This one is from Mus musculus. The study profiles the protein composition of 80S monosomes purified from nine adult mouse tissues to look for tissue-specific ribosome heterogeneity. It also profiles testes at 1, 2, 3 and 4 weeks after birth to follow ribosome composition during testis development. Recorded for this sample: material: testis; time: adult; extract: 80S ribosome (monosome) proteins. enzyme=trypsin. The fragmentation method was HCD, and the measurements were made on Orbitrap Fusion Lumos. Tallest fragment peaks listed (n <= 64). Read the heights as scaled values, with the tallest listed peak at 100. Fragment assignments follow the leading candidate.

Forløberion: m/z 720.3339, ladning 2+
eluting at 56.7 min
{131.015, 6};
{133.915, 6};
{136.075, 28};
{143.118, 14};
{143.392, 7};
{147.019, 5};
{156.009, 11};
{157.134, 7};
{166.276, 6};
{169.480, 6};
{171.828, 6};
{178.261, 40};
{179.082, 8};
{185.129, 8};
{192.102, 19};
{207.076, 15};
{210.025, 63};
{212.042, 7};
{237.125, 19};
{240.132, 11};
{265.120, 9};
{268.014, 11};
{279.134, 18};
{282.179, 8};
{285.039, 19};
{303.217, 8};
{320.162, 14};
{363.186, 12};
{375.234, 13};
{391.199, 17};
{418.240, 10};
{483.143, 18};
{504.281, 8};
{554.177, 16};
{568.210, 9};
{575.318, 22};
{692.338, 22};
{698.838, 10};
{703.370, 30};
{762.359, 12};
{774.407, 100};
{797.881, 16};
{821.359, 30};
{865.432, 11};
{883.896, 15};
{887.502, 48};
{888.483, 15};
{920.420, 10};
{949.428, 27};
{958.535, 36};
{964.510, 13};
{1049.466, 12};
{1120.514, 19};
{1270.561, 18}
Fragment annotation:
mz,ion
303.22,y2 +RK
418.24,y3 +D
821.36,y7
920.42,y8 +V
1049.47,y9 +E
1120.51,y10 +A
207.08,b1 +[Carbamyl]-Y
320.16,b2 +L
391.20,b3 +A
179.08,a1
136.08,imm Y
Peptide call: [Carbamyl]-YLAEVAC[Carbamidomethyl]GDDRK
Certainty: fairly high, 85%
Modifications: carbamylation on the N-terminus and carbamidomethylation on C7
Formula: C59H94N18O22S
Error: +1.5 ppm
Bond coverage: 7 of 11
From protein: 14-3-3 protein theta (Ywhaq, P68254)
Position in protein: 128-139
Observed mass: 1438.653 Da